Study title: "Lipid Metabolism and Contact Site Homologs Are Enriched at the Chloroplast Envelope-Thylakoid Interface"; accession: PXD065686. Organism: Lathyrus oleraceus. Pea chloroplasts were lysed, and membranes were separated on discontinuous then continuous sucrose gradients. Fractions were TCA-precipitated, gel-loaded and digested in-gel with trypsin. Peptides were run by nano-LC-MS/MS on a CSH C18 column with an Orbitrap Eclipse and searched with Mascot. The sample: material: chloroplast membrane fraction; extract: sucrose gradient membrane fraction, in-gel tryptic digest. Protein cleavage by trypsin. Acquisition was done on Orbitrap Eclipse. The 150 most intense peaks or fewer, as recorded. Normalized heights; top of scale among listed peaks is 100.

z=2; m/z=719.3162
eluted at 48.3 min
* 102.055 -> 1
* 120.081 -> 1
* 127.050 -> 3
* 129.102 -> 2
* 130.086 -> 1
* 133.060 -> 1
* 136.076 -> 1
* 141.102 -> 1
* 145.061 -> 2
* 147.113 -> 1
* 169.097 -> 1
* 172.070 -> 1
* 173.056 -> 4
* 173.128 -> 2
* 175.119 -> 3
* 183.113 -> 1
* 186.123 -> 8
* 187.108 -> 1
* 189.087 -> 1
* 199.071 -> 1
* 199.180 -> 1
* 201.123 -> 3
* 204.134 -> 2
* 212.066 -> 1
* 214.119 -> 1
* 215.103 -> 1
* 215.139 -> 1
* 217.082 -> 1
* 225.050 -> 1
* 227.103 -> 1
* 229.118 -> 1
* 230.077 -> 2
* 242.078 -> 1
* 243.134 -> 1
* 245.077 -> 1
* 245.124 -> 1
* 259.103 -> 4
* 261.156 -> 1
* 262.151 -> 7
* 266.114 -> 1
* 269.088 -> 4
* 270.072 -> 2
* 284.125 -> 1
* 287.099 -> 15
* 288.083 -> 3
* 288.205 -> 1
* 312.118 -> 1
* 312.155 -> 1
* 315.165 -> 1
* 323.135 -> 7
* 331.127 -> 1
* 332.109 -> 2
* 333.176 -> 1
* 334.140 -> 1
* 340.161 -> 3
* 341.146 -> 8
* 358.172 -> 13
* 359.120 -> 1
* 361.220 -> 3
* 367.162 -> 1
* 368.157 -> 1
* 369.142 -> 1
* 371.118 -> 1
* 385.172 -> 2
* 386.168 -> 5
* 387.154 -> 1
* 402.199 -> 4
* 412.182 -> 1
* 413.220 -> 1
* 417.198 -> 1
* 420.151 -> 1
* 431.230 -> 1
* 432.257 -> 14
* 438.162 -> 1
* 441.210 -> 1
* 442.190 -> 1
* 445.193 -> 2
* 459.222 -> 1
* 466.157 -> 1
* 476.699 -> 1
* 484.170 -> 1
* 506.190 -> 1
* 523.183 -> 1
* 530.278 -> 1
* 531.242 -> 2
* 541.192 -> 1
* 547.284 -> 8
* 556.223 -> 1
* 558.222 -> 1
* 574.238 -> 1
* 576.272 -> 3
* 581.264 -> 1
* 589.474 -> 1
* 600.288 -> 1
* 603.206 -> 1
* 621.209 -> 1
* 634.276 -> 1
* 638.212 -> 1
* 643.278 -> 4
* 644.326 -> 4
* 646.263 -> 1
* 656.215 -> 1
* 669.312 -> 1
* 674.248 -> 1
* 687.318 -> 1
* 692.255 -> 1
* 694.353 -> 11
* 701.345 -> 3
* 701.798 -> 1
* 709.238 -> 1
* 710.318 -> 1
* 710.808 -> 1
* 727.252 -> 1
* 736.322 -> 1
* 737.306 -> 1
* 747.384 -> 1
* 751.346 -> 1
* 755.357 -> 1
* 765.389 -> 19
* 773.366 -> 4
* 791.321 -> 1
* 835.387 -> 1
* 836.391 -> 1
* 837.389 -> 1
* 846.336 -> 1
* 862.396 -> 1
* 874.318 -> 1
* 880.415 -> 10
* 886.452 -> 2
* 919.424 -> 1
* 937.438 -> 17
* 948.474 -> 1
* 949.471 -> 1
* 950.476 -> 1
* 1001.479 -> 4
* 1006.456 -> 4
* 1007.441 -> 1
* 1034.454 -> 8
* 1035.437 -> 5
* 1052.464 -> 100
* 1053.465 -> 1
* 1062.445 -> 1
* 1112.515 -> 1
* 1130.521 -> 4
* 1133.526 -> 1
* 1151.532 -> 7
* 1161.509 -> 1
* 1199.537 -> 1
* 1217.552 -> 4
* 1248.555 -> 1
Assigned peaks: [(120.081, "immonium F"), (145.061, "a2"), (169.097, "internal VS-H2O"), (173.056, "b2"), (175.119, "y1"), (186.123, "internal NV-CO"), (187.108, "internal VS"), (214.119, "internal NV"), (215.103, "internal VN[Deamidated]"), (230.077, "internal DN"), (245.124, "y2-NH3"), (259.103, "a3"), (262.151, "y2"), (269.088, "b3-H2O"), (270.072, "b3-NH3"), (287.099, "b3"), (288.083, "internal N[Deamidated]GD"), (334.140, "internal DAF"), (358.172, "a4"), (359.120, "internal N[Deamidated]GDA"), (361.220, "y3"), (368.157, "b4-H2O"), (369.142, "b4-NH3"), (386.168, "b4"), (387.154, "internal VN[Deamidated]GD"), (432.257, "y4"), (484.170, "b5-NH3"), (541.192, "b6-NH3"), (547.284, "y5"), (576.272, "y11++"), (656.215, "b7-NH3"), (694.353, "y6"), (710.808, "parent-NH3++"), (727.252, "b8-NH3"), (747.384, "y7-H2O"), (765.389, "y7"), (874.318, "b9-NH3"), (880.415, "y8"), (919.424, "y9-H2O"), (937.438, "y9"), (1034.454, "y10-H2O"), (1035.437, "y10-NH3"), (1052.464, "y10"), (1053.465, "y10 isotope"), (1133.526, "y11-H2O"), (1151.532, "y11"), (1248.555, "y12-NH3")]
Best match: GDNVN[Deamidated]GDAFDAVSR, probability 0.99
Chemical formula: C58H88N18O25; Matched intensity: 69%; Bonds covered: 12 of 13; From protein: Phospho-2-dehydro-3-deoxyheptonate aldolase (KIW84_015708, A0A9D5BRX0); Precursor neutral mass: 1436.618 Da; Stretches of unproven order: G1-D2